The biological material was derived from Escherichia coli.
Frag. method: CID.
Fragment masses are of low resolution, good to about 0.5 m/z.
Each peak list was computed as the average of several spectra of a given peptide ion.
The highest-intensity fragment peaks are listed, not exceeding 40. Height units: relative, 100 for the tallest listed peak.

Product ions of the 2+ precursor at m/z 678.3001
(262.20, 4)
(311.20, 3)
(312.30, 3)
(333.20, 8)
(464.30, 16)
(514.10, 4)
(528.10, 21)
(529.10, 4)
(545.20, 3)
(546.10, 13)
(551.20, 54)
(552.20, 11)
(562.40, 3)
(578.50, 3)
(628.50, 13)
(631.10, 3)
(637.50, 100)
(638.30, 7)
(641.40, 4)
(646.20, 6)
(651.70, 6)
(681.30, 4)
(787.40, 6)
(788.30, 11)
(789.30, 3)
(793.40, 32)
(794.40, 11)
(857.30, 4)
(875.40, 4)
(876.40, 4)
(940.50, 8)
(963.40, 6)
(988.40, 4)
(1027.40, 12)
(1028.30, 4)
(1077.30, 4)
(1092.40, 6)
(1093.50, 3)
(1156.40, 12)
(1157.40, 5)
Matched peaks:
| m/z | ion |
|---|---|
| 262.20 | y2 +SR |
| 333.20 | y3 +A |
| 464.30 | y4 +M |
| 551.20 | y5 +S |
| 793.40 | y7 +LE |
| 940.50 | y8 +M(ox) |
| 1027.40 | y9 +S |
| 1156.40 | y10 +E |
| 311.20 | b3-H2O |
| 312.30 | b3-NH3 |
| 545.20 | b5-H2O |
| 546.10 | b5-NH3 |
| 787.40 | b7-H2O |
| 788.30 | b7-NH3 |
| 875.40 | b8-NH3 |
| 1077.30 | b10-NH3 |
| 552.20 | y5 iso1 |
| 789.30 | b7-NH3 iso1 |
| 794.40 | y7 iso1 |
| 1028.30 | y9 iso1 |
| 1157.40 | y10 iso1 |
Putative peptide: QAESM(ox)LESMASR (99%)
Mods: oxidation on M5
Calculated monoisotopic mass: 1354.5857 Da
Backbone bonds with an ion: 8 of 11
From protein: Protein YciE (yciE, P21363)
Position in protein: 20-31
Organism: Escherichia coli
Order not shown by the fragments: Q1-A2, L6-E7, S11-R12